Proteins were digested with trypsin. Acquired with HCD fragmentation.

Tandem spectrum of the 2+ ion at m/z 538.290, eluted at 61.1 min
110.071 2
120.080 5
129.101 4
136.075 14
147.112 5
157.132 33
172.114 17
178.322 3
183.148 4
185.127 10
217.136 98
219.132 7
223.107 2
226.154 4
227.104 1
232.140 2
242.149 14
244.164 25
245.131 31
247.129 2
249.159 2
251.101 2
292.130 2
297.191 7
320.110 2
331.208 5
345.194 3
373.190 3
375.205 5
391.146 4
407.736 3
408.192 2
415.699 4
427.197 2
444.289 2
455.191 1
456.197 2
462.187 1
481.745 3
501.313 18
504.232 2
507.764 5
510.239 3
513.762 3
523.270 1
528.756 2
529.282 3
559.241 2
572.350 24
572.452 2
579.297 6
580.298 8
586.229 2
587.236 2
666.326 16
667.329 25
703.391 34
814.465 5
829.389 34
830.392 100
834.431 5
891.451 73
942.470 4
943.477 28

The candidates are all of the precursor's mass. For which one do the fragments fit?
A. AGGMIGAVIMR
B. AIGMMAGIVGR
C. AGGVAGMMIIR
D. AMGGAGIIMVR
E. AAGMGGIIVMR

Answer: B (AIGMMAGIVGR).

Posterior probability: 0.99
Peak assignments: [(232.140, "y2"), (331.208, "y3"), (444.289, "y4"), (501.313, "y5"), (572.350, "y6"), (703.391, "y7"), (834.431, "y8"), (891.451, "y9"), (185.127, "b2"), (242.149, "b3"), (373.190, "b4"), (504.232, "b5"), (157.132, "a2"), (345.194, "a4"), (529.282, "precursor-H2O 2+"), (320.110, "int GMM"), (391.146, "int GMMA")]